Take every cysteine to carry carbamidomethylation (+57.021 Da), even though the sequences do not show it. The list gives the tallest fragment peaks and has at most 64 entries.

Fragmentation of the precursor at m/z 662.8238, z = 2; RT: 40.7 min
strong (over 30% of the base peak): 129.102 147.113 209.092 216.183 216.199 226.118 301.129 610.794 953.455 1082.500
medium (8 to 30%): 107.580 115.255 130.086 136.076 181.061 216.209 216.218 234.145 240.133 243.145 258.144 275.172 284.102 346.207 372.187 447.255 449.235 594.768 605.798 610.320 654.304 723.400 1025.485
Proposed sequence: NKEDDLYTAQK
Estimated probability: 0.99
Other candidates: nothing close
Error: +1.8 ppm
Intensity explained: 60%
Neutral mass: 1323.633 Da
Order not fixed by the main ion series: none
Peak assignments: [(129.102, "y1-H2O"), (130.086, "y1-NH3"), (136.076, "imm. Y"), (147.113, "y1"), (226.118, "b2-NH3"), (243.145, "b2"), (258.144, "y2-NH3"), (275.172, "y2"), (346.207, "y3"), (372.187, "b3"), (447.255, "y4"), (449.235, "int LYTA"), (605.798, "y10++"), (610.320, "y5"), (654.304, "prec-NH3++"), (723.400, "y6"), (953.455, "y8"), (1082.500, "y9")]

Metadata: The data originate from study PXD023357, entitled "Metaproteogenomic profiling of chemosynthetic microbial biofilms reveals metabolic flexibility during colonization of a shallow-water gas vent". Experimental condition: organism: microbial mat metagenome (Epsilon- and Gammaproteobacteria); material: filamentous microbial biofilm; setting: shallow-water marine gas vent, about 3 m depth; extract: total protein, Laemmli buffer and urea, in-gel trypsin digest; method: label-free nanoLC-MS/MS, C18, Q Exactive HF, data-dependent acquisition. For digestion, trypsin was used.